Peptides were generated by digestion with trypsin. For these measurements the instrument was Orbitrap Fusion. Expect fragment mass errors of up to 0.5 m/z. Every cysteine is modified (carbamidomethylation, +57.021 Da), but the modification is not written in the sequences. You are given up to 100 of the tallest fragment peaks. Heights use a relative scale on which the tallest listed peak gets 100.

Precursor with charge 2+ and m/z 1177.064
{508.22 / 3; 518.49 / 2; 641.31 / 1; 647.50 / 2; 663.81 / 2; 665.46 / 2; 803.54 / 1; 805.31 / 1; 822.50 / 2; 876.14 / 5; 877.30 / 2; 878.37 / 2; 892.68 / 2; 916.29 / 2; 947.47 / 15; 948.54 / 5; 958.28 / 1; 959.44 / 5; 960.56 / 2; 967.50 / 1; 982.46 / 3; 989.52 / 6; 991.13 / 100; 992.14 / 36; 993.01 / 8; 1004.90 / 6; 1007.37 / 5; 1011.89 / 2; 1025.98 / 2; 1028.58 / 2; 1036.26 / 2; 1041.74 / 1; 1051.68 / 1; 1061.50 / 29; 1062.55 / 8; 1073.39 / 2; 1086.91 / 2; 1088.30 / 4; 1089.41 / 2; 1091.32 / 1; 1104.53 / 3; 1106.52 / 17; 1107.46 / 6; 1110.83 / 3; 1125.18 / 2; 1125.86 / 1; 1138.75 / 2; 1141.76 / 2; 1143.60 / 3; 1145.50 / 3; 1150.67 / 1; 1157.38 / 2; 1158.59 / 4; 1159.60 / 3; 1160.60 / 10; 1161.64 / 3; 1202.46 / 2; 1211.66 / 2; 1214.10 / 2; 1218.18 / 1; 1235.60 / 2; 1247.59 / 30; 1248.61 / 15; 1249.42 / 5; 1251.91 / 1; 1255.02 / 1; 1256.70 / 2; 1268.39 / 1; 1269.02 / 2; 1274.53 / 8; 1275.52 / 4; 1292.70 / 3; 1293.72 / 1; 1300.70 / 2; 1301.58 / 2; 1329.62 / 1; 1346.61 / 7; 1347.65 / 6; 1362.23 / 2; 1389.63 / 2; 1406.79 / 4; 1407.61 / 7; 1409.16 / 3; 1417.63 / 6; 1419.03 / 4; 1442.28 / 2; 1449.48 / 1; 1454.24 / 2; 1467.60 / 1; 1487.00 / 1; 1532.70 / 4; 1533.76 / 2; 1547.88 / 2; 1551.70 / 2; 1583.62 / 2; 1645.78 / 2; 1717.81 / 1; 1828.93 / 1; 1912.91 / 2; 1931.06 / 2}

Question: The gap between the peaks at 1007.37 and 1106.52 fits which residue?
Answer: Observed difference: 99.15. Matching residue: valine (V). Residue mass: 99.07.

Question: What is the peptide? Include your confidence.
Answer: TQYDEALDAVSVNPGEQIFEK - almost certain, 99%

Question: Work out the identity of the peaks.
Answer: 947.47: y8; 1061.50: y9; 1160.60: y10; 1247.59: y11; 1346.61: y12; 1417.63: y13; 508.22: b4; 1007.37: b9; 1106.52: b10; 1292.70: b12; 1143.60: y10-NH3; 989.52: b9-H2O; 1274.53: b12-H2O; 1389.63: b13-NH3; 948.54: y8 isotope; 1107.46: b10 isotope; 1161.64: y10 isotope; 1248.61: y11 isotope; 1293.72: b12 isotope; 1347.65: y12 isotope

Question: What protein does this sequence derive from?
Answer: Phosphotransferase (KP509_23G007200, A0A8T2RWN8), residues 358 to 378.

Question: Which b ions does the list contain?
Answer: b4, b9, b10 and b12.

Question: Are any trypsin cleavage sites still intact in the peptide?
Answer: There are none.